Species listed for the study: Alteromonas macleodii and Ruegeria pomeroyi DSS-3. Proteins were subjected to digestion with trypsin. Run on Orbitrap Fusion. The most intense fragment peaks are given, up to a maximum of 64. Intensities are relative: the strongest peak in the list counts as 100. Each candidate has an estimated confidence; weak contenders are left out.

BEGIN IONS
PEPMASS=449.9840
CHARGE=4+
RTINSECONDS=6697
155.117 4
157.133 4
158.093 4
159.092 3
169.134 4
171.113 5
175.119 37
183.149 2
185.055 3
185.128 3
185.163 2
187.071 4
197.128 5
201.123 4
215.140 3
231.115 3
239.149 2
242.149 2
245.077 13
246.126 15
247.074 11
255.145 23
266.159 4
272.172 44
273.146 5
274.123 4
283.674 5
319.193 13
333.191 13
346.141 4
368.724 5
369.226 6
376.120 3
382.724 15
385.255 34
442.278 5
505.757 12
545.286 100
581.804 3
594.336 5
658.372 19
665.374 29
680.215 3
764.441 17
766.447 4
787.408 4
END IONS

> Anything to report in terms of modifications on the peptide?
Yes (carbamidomethylation on C13).

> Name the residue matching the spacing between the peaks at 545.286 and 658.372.
A gap of 113.086 fits leucine or isoleucine (L/I), residue mass 113.084.

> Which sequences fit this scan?
HKGSIAAVMDELC[Carbamidomethyl]LPR 99%

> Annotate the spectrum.
y_4 at 545.29, y_2 at 272.17, y_1 at 175.12, y_3 at 385.26, b_7 at 665.37, y_2-NH3 at 255.15, y_5 at 658.37, b_8 at 764.44, b_8^2 at 382.72, int. LC[Carbamidomethyl]-CO at 246.13, b_7^2 at 333.19, int. DE at 245.08, b_10^2 at 505.76, int. MD at 247.07, int. AV at 171.11, y_4^2 at 273.15, b_6 at 594.34, int. IA-CO at 157.13, y_1-NH3 at 158.09, int. SI at 201.12, int. VMD at 346.14, y_6 at 787.41, b_2 at 266.16, int. LC[Carbamidomethyl] at 274.12, int. IA at 185.13, int. MDE at 376.12, int. VM at 231.12, int. AAV at 242.15

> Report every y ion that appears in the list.
y1, y2, y3, y4, y5 and y6.

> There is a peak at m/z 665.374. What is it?
m/z 665.374 is due to b_7, that is, the first 7 residues (HKGSIAA), charge 1+.

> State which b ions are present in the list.
b2, b6, b7, b8 and b10.